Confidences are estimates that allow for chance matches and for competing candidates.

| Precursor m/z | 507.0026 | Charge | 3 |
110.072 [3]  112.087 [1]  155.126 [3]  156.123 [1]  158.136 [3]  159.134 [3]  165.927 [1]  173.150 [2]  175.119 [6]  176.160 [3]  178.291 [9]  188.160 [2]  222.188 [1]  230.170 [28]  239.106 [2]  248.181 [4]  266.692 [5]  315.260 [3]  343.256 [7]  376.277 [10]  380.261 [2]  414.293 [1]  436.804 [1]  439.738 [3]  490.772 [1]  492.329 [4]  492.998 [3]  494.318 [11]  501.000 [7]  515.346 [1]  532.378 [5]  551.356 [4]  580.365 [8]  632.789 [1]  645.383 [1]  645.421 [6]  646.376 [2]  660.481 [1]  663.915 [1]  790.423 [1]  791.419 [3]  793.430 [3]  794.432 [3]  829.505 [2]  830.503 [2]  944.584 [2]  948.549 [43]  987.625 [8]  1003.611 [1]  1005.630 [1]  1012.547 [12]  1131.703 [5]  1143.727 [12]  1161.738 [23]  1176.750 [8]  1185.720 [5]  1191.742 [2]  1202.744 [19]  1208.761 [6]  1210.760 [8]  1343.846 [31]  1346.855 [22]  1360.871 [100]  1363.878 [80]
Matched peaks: y1 +K[+229.1629] at 376.277 | y2 +R at 532.378 | y2 2+ at 266.692 | y6 at 1176.750 | b1 +[+229.1629]-I at 343.256 | b2 +A at 414.293 | b4 2+ +TK[+229.1629] at 436.804 | b5 +D at 987.625 | b5 2+ at 494.318 | b6 +R at 1143.727 | y6-NH3 2+ at 580.365 | a1 at 315.260 | precursor-H2O 3+ at 501.000 | R-NH3 immonium at 112.087 | tag ion at 230.170
Candidate peptides:
1. [+229.1629]-IATK[+229.1629]DRK[+229.1629]: probable
Molecular formula: C59[13C]12H126N15[15N]3O17; Calculated monoisotopic mass: 1517.9862 Da; Mass error: -0.1 ppm; Explained intensity: 20%; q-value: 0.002; From protein: Trifunctional enzyme subunit alpha, mitochondrial (Hadha, Q8BMS1); Observed mass: 1517.986 Da

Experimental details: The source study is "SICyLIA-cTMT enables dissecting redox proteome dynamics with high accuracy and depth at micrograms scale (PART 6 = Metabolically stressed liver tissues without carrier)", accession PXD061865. The sample was sourced from Mus musculus. The sample: strain: C57BL/6J background; material: liver; tmt channels: wild type and ob/ob mouse livers. The proteins underwent trypsin digestion. Acquisition was done on Orbitrap Fusion Lumos. Where isotope peaks gave a fragment's charge, it was converted to its singly charged m/z.